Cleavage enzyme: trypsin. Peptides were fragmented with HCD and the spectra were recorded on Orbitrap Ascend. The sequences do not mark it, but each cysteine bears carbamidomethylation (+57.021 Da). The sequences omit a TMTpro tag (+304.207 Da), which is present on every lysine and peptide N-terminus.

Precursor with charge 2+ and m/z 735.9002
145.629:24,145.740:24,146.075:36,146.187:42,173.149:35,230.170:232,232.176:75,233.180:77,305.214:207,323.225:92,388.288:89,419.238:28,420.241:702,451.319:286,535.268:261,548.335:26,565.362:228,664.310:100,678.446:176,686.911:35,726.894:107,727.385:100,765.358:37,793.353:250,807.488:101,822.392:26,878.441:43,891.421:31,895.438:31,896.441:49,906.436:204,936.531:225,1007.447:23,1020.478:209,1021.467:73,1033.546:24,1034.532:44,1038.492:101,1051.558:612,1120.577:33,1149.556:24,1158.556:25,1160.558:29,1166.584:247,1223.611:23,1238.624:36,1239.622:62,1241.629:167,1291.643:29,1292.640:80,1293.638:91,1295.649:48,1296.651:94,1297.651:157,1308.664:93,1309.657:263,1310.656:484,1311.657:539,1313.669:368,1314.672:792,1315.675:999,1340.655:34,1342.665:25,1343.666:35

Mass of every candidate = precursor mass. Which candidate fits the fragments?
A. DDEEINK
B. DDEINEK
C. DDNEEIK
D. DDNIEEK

DDEEINK, labeled A. Matched b and y ions per candidate: 12 for A, 9 for B, 6 for C and 7 for D.

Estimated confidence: 99%
Fragment annotation: 420.241: b1; 1051.558: y6; 451.319: y1; 535.268: b2; 793.353: b4; 565.362: y2; 936.531: y5; 1020.478: b6; 305.214: tag ion; 906.436: b5; 678.446: y3; 726.894: precursor-H2O^2; 807.488: y4; 664.310: b3; 727.385: precursor-NH3^2; 1034.532: y6-NH3; 878.441: a5; 765.358: a4; 548.335: y2-NH3; 1033.546: y6-H2O